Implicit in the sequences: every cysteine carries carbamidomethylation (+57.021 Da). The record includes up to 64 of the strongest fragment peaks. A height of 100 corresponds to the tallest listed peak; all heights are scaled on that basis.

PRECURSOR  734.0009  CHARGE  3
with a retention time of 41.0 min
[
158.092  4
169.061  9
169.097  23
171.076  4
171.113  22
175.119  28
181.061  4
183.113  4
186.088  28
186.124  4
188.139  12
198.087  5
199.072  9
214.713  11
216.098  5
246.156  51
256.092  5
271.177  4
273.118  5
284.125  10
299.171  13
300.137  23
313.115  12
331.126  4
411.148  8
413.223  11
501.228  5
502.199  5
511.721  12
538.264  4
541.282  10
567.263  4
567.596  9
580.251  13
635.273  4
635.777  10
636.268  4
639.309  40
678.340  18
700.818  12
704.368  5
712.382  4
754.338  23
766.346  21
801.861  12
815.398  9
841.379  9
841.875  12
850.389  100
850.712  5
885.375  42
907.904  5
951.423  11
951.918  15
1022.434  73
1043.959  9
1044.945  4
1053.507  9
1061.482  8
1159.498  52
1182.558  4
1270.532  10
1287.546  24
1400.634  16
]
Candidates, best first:
- LGQSDPAMLQHHMDTYEAR (99%)
PTMs: none
Mass error: -1.3 ppm
Share of listed intensity explained: 84%
Cleavages seen: 17 of 18
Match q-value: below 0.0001
From protein: transketolase (DPMN_120763, A0A9D4JSG3)
Order not shown by the fragments: Y16-E17
Marked peaks: 158.092 y1-NH3; 169.097 internal PA; 171.113 b2; 175.119 y1; 186.088 internal GQ; 198.087 internal QS-H2O; 216.098 internal QS; 246.156 y2; 271.177 a3; 273.118 internal GQS; 284.125 internal DPA; 299.171 b3; 300.137 internal PAM; 313.115 internal QSD-H2O; 331.126 internal QSD; 413.223 internal PAML; 501.228 b5; 511.721 y8++; 538.264 y4; 541.282 internal PAMLQ; 580.251 y9++; 635.273 y10-H2O++; 639.309 y5; 678.340 internal PAMLQH; 700.818 y11++; 754.338 y6; 766.346 y12++; 801.861 y13++; 841.379 y14-H2O++; 841.875 y14-NH3++; 850.389 y14++; 885.375 y7; 907.904 y15++; 951.423 y16++; 951.918 y16++ isotope; 1022.434 y8; 1043.959 y18++; 1159.498 y9; 1270.532 y10-NH3; 1287.546 y10; 1400.634 y11

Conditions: Sample from Dreissena polymorpha. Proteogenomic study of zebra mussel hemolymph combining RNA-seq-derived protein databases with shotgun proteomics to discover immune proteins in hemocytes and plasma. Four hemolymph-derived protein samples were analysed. Enzyme: trypsin. Acquired on Q Exactive.